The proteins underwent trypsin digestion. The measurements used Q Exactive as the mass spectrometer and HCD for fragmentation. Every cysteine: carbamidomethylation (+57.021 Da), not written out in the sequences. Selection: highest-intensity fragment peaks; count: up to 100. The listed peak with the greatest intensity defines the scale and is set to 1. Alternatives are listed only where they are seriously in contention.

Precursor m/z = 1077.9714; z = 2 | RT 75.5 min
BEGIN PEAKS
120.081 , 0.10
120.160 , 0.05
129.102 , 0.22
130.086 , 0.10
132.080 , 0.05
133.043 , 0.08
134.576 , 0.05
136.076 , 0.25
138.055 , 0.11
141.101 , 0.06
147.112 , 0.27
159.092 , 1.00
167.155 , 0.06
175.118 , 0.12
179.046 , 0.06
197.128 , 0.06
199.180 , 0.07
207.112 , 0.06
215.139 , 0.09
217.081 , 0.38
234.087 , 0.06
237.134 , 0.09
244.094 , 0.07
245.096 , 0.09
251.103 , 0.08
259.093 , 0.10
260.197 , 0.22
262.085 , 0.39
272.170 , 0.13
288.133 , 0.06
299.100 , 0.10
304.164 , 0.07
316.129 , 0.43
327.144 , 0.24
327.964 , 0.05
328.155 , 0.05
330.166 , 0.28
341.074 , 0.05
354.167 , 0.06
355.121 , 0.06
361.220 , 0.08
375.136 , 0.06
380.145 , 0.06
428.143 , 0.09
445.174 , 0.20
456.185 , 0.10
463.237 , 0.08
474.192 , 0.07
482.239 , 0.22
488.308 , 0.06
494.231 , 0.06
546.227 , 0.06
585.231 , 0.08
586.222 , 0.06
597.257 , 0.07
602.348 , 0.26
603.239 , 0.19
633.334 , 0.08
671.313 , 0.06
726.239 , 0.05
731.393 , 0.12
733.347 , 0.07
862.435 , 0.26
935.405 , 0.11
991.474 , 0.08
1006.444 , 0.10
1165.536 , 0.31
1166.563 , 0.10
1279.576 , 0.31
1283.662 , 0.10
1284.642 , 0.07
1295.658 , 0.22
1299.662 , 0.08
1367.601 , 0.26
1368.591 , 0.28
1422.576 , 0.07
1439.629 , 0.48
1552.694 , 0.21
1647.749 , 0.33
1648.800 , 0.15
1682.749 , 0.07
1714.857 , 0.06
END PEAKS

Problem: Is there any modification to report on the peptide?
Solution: None.

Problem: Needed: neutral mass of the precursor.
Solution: Take the m/z, subtract 1.00728, multiply what remains by 2, and you get 2153.928 Da.

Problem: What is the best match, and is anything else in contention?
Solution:
1) GTWEELCNSSEMENEVLK	99%

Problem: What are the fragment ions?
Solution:
- 159.092: imm(W)
- 1439.629: y(12)
- 1165.536: y(10)
- 1279.576: y(11)
- 147.112: y(1)
- 602.348: y(5)
- 862.435: y(7)
- 327.144: b(3)-H2O
- 260.197: y(2)
- 129.102: y(1)-H2O
- 1552.694: y(13)
- 445.174: int(WEE)
- 603.239: b(5)
- 731.393: y(6)
- 456.185: b(4)-H2O
- 130.086: y(1)-NH3
- 991.474: y(8)
- 585.231: b(5)-H2O
- 133.043: imm(C(cam))
- 474.192: b(4)
- 1422.576: y(12)-NH3
- 488.308: y(4)

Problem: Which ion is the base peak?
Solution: The peak at m/z 159.092 is the ion imm(W), which here means the immonium ion of tryptophan.

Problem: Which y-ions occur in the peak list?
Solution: y1, y2, y4, y5, y6, y7, y8, y10, y11, y12 and y13.

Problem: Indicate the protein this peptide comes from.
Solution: Fatty acid CoA ligase Acsl3 (Acsl3, Q9CZW4), residues 643 to 660.